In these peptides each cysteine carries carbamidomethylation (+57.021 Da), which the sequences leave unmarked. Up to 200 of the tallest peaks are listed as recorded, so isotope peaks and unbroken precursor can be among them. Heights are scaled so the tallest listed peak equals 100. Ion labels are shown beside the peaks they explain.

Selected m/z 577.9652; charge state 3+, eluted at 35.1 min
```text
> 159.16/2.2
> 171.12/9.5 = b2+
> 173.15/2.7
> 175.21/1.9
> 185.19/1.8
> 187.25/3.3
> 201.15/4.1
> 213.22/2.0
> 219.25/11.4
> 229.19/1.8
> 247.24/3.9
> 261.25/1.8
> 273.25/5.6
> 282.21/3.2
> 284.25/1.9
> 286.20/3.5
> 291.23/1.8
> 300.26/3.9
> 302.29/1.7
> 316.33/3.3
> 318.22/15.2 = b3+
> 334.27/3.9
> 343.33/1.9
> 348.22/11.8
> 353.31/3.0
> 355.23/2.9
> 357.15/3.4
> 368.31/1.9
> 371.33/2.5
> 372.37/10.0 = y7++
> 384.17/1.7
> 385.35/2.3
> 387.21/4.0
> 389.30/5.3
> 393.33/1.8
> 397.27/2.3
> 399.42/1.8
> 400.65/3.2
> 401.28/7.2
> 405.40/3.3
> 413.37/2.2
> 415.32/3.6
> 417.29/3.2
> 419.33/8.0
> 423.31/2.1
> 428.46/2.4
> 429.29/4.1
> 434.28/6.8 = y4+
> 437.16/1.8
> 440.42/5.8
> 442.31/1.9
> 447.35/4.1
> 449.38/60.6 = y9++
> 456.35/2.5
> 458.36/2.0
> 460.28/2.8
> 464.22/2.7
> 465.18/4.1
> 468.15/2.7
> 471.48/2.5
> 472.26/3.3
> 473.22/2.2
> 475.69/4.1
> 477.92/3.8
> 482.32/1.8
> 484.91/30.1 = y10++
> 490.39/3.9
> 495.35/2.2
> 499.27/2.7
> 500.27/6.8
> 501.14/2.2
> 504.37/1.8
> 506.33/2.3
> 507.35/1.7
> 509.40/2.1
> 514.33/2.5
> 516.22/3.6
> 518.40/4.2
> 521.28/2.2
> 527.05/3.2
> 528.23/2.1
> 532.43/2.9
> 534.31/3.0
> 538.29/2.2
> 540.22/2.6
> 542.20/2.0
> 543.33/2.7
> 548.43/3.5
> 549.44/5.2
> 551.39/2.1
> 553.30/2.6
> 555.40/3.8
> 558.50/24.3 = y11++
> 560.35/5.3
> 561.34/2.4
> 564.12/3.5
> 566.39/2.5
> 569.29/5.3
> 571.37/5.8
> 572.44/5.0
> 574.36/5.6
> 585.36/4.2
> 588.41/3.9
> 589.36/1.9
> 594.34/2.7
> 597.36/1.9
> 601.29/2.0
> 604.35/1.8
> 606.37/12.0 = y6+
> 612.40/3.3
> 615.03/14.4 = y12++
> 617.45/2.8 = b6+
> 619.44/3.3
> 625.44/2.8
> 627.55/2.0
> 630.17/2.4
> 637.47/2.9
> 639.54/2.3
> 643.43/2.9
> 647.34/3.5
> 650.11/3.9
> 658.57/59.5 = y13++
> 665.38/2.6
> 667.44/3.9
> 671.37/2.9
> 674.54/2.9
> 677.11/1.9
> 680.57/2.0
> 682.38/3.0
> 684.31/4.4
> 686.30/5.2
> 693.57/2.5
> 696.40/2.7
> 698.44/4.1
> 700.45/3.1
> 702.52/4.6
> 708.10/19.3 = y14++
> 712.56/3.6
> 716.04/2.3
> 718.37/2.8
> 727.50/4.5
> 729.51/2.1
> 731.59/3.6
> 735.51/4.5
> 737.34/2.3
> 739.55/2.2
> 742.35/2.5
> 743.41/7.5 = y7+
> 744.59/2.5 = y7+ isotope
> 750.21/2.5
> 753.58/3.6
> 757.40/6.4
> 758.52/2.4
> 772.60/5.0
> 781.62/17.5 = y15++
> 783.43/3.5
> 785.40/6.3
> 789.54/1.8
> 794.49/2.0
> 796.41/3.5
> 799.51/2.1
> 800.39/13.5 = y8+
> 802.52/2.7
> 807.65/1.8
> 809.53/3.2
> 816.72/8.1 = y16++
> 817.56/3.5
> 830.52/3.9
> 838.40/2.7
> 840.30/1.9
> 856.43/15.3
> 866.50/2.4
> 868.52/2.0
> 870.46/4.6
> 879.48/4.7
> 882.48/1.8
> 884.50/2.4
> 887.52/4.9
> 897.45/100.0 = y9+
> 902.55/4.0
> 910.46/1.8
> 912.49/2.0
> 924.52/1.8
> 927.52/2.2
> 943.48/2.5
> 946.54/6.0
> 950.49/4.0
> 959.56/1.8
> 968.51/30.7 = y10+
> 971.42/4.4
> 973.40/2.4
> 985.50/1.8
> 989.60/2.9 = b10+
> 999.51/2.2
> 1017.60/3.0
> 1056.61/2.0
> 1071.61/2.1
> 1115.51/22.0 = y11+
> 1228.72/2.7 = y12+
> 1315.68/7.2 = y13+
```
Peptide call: VAFVSLFAPGHGDTSAR - 0.99
Chemical formula: C78H118N22O23
Mass error: -0.1 ppm
Share of listed intensity explained: 45%
Backbone bonds with an ion: 12 of 16
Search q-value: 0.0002
Order taken from the database: G12-D13, T14-R17

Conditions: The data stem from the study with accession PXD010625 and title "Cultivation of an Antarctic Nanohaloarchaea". Sample conditions: run type: fraction series; organism: Candidatus Nanohaloarchaeum antarcticus with Halorubrum lacusprofundi (enrichment co-culture); material: cells (whole cell protein extract); extract: SDS-PAGE gel slice, in-gel trypsin digest; fraction: gel slice below 52 kDa. The proteins underwent trypsin digestion. Acquired on Orbitrap Fusion Lumos. Fragment tolerance: 0.5 m/z.